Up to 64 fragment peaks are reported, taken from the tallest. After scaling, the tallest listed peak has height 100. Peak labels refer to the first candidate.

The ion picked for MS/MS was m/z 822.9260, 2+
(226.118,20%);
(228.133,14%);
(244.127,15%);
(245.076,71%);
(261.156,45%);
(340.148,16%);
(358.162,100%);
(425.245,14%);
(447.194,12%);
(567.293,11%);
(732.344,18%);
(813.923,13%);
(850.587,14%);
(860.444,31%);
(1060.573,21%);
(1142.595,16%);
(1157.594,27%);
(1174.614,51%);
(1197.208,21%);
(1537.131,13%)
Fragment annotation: 228.133 -> int(IN) | 244.127 -> y2-NH3 | 245.076 -> b2 | 261.156 -> y2 | 340.148 -> b3-H2O | 358.162 -> b3 | 732.344 -> y6 | 813.923 -> prec-H2O 2+ | 860.444 -> y7 | 1060.573 -> y9 | 1157.594 -> y10-NH3 | 1174.614 -> y10
Proposed sequence: EDLINSLKNDELNK - 0.99
Modified residues: none
Chemical formula: C69H117N19O27
Matched intensity: 78%
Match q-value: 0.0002
Observed mass: 1643.837 Da

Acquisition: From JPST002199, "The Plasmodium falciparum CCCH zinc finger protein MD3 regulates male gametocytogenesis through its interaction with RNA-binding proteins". The protein sample was treated with trypsin for digestion. Fragmentation = HCD.